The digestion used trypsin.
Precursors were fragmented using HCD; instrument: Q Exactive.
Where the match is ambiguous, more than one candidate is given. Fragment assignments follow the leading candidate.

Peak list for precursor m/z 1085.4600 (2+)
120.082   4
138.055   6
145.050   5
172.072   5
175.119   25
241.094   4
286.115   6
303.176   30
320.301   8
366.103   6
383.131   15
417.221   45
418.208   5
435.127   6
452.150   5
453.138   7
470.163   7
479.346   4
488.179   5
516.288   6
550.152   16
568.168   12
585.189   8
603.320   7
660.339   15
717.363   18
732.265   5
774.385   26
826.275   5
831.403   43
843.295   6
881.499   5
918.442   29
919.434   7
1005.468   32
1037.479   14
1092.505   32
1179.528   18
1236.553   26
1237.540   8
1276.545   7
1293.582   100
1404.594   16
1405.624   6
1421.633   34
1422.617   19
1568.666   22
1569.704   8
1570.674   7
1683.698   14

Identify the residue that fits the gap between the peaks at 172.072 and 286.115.
Difference 114.043, in line with asparagine (N) (residue mass 114.043).

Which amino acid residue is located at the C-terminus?
Arginine, symbol R.

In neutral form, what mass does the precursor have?
That works out to 2168.905 Da: (m/z − 1.00728) × 2.

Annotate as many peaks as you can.
* 120.082 = immonium F
* 172.072 = b3
* 175.119 = y1
* 286.115 = b4
* 303.176 = y2
* 383.131 = b5-NH3
* 417.221 = y3
* 470.163 = b6-NH3
* 516.288 = y4
* 585.189 = b7-NH3
* 603.320 = y5
* 660.339 = y6
* 717.363 = y7
* 732.265 = b8-NH3
* 774.385 = y8
* 831.403 = y9
* 918.442 = y10
* 1005.468 = y11
* 1092.505 = y12
* 1179.528 = y13
* 1236.553 = y14
* 1276.545 = y15-NH3
* 1293.582 = y15
* 1404.594 = y16-NH3
* 1421.633 = y16

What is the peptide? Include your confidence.
GGGNNSDFQGGSSSSGGGGSVNQR 99%

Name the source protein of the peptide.
FI21105p1 (CG7903-RA, M4YQ43), residues 242 to 265 (not unique: other genes encoding it, 1).

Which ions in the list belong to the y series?
y1, y2, y3, y4, y5, y6, y7, y8, y9, y10, y11, y12, y13, y14, y15 and y16.